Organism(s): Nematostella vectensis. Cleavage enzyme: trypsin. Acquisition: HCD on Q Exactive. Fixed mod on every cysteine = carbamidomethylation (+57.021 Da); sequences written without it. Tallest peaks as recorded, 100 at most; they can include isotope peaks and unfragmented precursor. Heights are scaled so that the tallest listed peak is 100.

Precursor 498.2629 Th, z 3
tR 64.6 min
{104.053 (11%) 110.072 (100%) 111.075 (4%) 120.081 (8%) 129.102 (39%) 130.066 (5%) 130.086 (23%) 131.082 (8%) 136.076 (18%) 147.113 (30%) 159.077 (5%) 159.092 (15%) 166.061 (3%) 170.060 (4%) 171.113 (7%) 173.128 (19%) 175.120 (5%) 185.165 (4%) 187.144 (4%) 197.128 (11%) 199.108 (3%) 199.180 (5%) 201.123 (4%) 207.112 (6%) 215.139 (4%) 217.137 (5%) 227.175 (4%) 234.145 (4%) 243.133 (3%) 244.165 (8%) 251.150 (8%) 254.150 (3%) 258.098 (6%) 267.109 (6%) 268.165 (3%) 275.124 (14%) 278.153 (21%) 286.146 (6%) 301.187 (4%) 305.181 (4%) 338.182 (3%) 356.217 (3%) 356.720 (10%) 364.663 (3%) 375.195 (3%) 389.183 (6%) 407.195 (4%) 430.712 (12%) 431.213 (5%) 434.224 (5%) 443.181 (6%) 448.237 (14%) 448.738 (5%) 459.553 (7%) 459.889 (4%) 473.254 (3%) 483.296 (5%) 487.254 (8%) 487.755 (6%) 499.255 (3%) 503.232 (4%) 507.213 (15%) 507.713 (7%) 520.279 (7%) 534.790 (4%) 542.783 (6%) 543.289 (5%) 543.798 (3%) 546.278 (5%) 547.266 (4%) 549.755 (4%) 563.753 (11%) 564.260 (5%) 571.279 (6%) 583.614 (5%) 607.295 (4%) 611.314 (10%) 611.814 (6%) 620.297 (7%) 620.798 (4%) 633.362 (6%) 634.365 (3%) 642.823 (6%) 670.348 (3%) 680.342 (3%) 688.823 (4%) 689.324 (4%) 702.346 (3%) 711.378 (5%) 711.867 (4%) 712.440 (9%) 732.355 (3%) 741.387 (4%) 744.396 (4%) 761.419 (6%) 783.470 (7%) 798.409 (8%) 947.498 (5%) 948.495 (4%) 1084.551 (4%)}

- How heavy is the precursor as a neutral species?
  (m/z − 1.00728) × 3 = 1491.767 Da.

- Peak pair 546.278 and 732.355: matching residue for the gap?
  The step is 186.077; tryptophan (W) has residue mass 186.079 and matches it.

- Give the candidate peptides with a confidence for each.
  ASIHHWQLIEMK - 0.99

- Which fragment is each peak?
  104.053 (imm. M), 110.072 (imm. H), 111.075 (imm. H iso1), 129.102 (y1-H2O), 130.086 (y1-NH3), 131.082 (a2), 147.113 (y1), 159.077 (b2), 159.092 (imm. W), 173.128 (internal SI-CO), 199.180 (internal LI-CO), 201.123 (internal SI), 215.139 (internal IE-CO), 227.175 (internal LI), 243.133 (internal IE), 244.165 (a3), 251.150 (internal IH), 254.150 (b3-H2O), 275.124 (internal HH), 278.153 (y2), 338.182 (internal SIH), 356.217 (internal LIE), 389.183 (y3-H2O), 407.195 (y3), 430.712 (b7^2), 431.213 (b7^2 iso1), 487.254 (b8^2), 487.755 (b8^2 iso1), 520.279 (y4), 534.790 (b9-H2O^2), 542.783 (y8^2), 543.289 (y8^2 iso1), 543.798 (b9^2), 546.278 (b5), 611.314 (y9^2), 611.814 (y9^2 iso1), 633.362 (y5), 634.365 (y5 iso1), 711.378 (y11^2), 732.355 (b6), 744.396 (y6-NH3), 761.419 (y6), 947.498 (y7), 948.495 (y7 iso1), 1084.551 (y8)

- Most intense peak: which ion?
  The annotation at m/z 110.072 is imm. H, which stands for the immonium ion of histidine.

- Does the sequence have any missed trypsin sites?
  No, none.

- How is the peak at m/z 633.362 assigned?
  The peak at m/z 633.362 comes from y5, that is, the last 5 residues (LIEMK), charge 1+.